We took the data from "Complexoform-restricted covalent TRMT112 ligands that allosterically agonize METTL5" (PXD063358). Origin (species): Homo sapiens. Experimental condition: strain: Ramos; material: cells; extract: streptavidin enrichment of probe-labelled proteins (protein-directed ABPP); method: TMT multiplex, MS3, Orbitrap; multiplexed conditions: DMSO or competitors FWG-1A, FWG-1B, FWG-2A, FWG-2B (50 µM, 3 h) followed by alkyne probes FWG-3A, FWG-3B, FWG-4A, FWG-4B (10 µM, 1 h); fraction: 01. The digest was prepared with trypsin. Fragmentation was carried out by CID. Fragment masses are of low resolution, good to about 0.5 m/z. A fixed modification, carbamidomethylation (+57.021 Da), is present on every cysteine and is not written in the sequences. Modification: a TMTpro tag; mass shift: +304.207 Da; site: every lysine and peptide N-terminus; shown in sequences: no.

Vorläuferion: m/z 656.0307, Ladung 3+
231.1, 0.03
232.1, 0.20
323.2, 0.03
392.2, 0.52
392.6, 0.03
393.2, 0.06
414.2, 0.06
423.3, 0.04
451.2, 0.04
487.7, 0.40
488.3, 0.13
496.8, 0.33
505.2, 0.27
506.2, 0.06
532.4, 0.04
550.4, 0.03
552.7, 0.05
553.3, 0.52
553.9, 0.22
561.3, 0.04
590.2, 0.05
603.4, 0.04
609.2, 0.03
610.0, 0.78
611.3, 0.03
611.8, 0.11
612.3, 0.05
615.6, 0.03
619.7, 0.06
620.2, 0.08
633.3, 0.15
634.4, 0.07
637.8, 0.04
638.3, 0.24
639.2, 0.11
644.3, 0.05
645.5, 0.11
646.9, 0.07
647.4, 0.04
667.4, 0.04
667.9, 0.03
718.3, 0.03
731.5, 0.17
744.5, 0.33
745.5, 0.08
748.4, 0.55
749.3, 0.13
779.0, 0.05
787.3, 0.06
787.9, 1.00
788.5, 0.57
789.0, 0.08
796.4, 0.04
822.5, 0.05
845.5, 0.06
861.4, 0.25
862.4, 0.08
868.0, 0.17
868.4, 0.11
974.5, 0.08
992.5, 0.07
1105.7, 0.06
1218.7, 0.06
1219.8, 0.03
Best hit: NLLVTM[+15.9949]LIDQLCGR
Conf.: 0.99
Close rivals: nothing close
Modified residues: oxidation on M6; Precursor error: -0.5 ppm; Backbone bonds with an ion: 11 of 13; Protein: Acetyl-CoA carboxylase 1 (ACACA, Q13085); Protein positions: 1038-1051; Organism: Homo sapiens; Stretches of unproven order: N1-L2, G13-R14
Peak labels: 232.1 (y2 +GR) | 392.2 (y3 +C) | 505.2 (y4 +L) | 633.3 (y5 +Q) | 748.4 (y6 +D) | 861.4 (y7 +I) | 974.5 (y8 +L) | 487.7 (y8++) | 561.3 (y9++ +M[+15.9949]) | 611.8 (y10++ +T) | 532.4 (b2 +NL) | 645.5 (b3 +L) | 744.5 (b4 +V) | 845.5 (b5 +T) | 992.5 (b6 +M[+15.9949]) | 496.8 (b6++) | 1105.7 (b7 +L) | 553.3 (b7++) | 1218.7 (b8 +I) | 610.0 (b8++) | 667.4 (b9++ +D) | 731.5 (b10++ +Q) | 787.9 (b11++ +L) | 868.0 (b12++ +C) | 779.0 (b11-H2O++) | 506.2 (y4 M+1) | 634.4 (y5 M+1) | 745.5 (b4 M+1) | 749.3 (y6 M+1) | 862.4 (y7 M+1) | 1219.8 (b8 M+1)